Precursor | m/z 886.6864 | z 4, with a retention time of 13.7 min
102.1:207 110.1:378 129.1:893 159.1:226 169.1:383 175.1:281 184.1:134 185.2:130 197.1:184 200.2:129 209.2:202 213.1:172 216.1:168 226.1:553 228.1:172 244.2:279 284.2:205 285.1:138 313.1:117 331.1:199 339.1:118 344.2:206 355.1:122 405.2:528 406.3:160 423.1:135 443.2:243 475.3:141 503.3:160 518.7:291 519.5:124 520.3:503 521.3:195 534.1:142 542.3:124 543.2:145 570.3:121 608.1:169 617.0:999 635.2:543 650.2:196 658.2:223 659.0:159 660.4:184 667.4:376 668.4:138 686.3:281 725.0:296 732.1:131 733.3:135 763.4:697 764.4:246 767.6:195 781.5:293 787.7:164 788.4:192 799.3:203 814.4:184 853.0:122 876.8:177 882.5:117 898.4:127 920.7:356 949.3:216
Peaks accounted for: 175.1 (y1); 405.2 (y3); 520.3 (y4); 635.2 (y5); 763.4 (y6); 949.3 (y7); 475.3 (y7 2+); 518.7 (y8 2+); 617.0 (y10 2+); 667.4 (y11 2+); 853.0 (y14 2+); 244.2 (b2); 331.1 (b3); 686.3 (b6); 799.3 (b7); 898.4 (b8); 542.3 (b10 2+); 660.4 (b12 2+); 725.0 (b13 2+); 920.7 (b16 2+); 503.3 (y4-NH3); 226.1 (b2-H2O); 216.1 (a2); 781.5 (b14 2+ or b7-H2O); 882.5 (p-H2O 4+); 110.1 (imm H); 159.1 (imm W); 406.3 (y3 M+1); 521.3 (y4 M+1); 764.4 (y6 M+1)
Proposed peptide: DKSQQVIVQGVHELYDLEETPVSWKDDTER (99%)
Modifications: none
Elemental formula: C154H239N41O55
Explained intensity: 59%
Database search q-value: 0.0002
Observed mass: 3542.716 Da
Order not fixed by the main ion series: D1-K2, Q4-V6, Q9-G10, V11-H12, L14-D16, L17-E19, P21-V22, T28-E29

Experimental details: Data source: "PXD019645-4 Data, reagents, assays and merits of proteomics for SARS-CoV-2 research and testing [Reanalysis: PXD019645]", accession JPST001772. enzyme=trypsin. Data acquired on Orbitrap Fusion Lumos. Fragments were measured at unit resolution, so match them within 0.5 m/z.